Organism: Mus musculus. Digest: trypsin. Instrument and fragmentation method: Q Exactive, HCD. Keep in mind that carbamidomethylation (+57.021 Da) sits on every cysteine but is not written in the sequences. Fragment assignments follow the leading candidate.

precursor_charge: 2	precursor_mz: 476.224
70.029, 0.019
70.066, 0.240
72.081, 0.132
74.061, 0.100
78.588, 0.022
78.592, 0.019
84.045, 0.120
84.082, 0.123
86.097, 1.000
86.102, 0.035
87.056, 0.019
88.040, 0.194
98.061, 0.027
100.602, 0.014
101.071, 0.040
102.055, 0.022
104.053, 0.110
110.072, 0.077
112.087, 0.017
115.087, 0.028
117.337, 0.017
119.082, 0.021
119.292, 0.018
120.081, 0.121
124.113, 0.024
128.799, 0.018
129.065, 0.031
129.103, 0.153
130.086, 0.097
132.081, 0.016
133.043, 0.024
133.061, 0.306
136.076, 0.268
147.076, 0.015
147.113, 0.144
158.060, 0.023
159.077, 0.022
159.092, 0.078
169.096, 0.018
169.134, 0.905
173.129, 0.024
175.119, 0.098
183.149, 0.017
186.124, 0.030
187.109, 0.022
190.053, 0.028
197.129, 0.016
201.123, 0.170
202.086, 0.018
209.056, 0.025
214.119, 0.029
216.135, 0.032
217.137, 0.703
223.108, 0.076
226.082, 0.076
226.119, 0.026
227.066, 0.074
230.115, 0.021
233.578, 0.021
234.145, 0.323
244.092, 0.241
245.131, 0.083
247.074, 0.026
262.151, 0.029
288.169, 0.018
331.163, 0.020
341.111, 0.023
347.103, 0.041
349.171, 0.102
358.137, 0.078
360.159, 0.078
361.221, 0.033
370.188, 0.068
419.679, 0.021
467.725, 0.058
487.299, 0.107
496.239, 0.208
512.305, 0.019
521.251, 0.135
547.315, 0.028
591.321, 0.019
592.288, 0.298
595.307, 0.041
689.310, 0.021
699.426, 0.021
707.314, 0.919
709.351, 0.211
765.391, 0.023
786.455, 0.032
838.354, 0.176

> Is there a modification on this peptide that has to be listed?
No modifications to list.

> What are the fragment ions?
V immonium = 72.081, L/I immonium = 86.097, D immonium = 88.040, M immonium = 104.053, R-NH3 immonium = 112.087, C(cam) immonium = 133.043, y1 = 175.119, a2 = 217.137, b2 = 245.131, y2 = 262.151, DAC internal = 347.103, b3 = 360.159, y3 = 361.221, y7^2 = 419.679, y4 = 521.251, y5 = 592.288, y6-H2O = 689.310, y6 = 707.314, y7 = 838.354

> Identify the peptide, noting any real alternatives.
LMDACVSR - 0.99

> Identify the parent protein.
Homeobox protein Rhox5 (Rhox5, P52651), residues 152 to 159.

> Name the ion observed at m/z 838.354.
m/z 838.354 is due to y7, that is, the last 7 residues (MDACVSR), charge 1+.

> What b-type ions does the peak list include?
b2 and b3.

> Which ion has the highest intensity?
m/z 86.097 is due to L/I immonium, that is, the immonium ion of leucine or isoleucine.